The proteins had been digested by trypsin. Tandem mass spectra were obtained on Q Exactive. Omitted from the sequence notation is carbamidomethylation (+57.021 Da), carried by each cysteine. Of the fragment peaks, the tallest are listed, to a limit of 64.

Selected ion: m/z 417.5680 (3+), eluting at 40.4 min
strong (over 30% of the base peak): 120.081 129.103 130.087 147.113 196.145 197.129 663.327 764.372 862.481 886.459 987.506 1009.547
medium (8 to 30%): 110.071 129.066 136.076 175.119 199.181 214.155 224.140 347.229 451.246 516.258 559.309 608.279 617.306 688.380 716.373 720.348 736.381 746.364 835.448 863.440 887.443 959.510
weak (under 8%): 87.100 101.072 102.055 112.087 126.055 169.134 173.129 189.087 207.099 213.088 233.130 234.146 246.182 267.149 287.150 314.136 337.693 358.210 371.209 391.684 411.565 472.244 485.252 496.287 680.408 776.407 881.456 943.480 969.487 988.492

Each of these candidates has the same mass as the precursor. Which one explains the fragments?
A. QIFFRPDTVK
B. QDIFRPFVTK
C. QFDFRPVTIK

Option A.

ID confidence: 0.99
Peak assignments:
  120.08 immonium F
  886.46 b7-H2O
  129.10 y1-H2O
  130.09 y1-NH3
  147.11 y1
  1009.55 y8
  987.51 b8-H2O
  862.48 y7
  887.44 b7-NH3
  214.16 a2
  516.26 int FRPD
  559.31 y5
  224.14 b2-H2O
  347.23 y3
  451.25 int FFR
  358.21 y6++
  101.07 a1
  988.49 b8-NH3
  337.69 b5-H2O++
  371.21 b3-H2O
  246.18 y2
  314.14 int PDT
  411.57 precursor-H2O+++
  213.09 int PD
  112.09 immonium R-NH3